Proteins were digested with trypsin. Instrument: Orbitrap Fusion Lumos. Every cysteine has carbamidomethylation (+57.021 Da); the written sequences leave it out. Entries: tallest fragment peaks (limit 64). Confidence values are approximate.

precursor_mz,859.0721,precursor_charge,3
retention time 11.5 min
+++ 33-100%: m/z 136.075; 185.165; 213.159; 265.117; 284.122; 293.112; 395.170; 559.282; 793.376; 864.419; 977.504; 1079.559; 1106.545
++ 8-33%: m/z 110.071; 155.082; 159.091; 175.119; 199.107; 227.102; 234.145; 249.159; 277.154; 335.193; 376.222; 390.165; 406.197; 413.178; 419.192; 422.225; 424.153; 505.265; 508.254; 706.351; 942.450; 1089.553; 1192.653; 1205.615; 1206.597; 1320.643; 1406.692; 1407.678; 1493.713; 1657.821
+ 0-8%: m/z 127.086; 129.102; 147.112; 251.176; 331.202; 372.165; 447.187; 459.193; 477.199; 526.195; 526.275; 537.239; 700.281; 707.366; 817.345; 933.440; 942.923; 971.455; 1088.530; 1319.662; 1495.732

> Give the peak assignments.
y1 = 147.11 | y2 = 234.15 | y3 = 335.19 | y4 = 422.23 | y5 = 559.28 | y6 = 706.35 | y7 = 793.38 | y8 = 864.42 | y9 = 977.50 | y10 = 1106.55 | y11 = 1205.62 | y12 = 1319.66 | y13 = 1406.69 | y14 = 1493.71 | b2 = 213.16 | b3 = 376.22 | b4 = 505.27 | y1-H2O = 129.10 | y10-H2O = 1088.53 | a2 = 185.17 | int GP-CO = 127.09 | int GP = 155.08 | int PE-CO = 199.11 | int PE = 227.10 | int LY-CO = 249.16 | int YE-CO = 265.12 | int LY = 277.15 | int GPE = 284.12 | int YE = 293.11 | int SFH = 372.17 | int PEY = 390.17 | int LYE = 406.20 | int HSTS = 413.18 | int YEM = 424.15 | int GPEY = 447.19 | int PEYS = 477.20 | int LYEM = 537.24 | Imm-H = 110.07 | Imm-Y = 136.08

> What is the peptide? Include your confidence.
VLYEMGPEYSSNVELASFHSTSK - very high

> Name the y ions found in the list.
y1, y2, y3, y4, y5, y6, y7, y8, y9, y10, y11, y12, y13 and y14.

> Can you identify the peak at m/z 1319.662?
The ion observed at m/z 1319.662 is y12. It represents the last 12 residues (NVELASFHSTSK), charge 1+.

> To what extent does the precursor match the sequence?
The theoretical value, m/z 859.0722, yields a relative error of -0.1 ppm.

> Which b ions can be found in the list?
b2, b3 and b4.